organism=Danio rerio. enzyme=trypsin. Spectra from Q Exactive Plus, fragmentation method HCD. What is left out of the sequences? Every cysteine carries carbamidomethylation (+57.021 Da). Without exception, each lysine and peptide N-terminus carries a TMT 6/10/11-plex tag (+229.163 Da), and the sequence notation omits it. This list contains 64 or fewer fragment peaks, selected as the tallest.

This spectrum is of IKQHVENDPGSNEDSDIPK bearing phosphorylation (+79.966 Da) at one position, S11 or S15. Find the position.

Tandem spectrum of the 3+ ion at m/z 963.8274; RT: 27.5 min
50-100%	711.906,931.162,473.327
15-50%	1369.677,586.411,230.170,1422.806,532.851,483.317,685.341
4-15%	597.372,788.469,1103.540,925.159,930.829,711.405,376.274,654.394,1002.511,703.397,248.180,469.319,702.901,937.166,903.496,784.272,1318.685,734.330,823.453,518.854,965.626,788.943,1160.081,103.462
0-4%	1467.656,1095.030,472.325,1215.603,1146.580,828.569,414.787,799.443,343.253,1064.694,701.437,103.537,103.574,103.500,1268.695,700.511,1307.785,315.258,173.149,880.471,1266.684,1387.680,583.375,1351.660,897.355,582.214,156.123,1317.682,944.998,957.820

The ion evidence from y5 at 788.469, y6 at 903.496 and y8 at 1146.580 matches a modified S11 and not a modification on S15. S11 bears the modification, and the peptide is IKQHVENDPGS(ph)NEDSDIPK.

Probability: 0.99
Labelled peaks:
376.274 → y1
473.327 → y2
586.411 → y3
701.437 → y4
788.469 → y5
903.496 → y6
1146.580 → y8
1467.656 → y11
734.330 → y11^2
343.253 → b1
700.511 → b2
828.569 → b3
414.787 → b3^2
965.626 → b4
483.317 → b4^2
1064.694 → b5
532.851 → b5^2
597.372 → b6^2
1307.785 → b7
654.394 → b7^2
1422.806 → b8
711.906 → b8^2
788.943 → b10^2
1215.603 → y9-H3PO4
1369.677 → y11-H3PO4
685.341 → y11-H3PO4^2
702.901 → b8-H2O^2
703.397 → b8-NH3^2
823.453 → b11-H3PO4^2
880.471 → b12-H3PO4^2
944.998 → b13-H3PO4^2
1002.511 → b14-H3PO4^2
1103.540 → b16-H3PO4^2
1160.081 → b17-H3PO4^2
315.258 → a1
931.162 → prec-H3PO4^3
957.820 → prec-H2O^3
230.170 → cleaved tag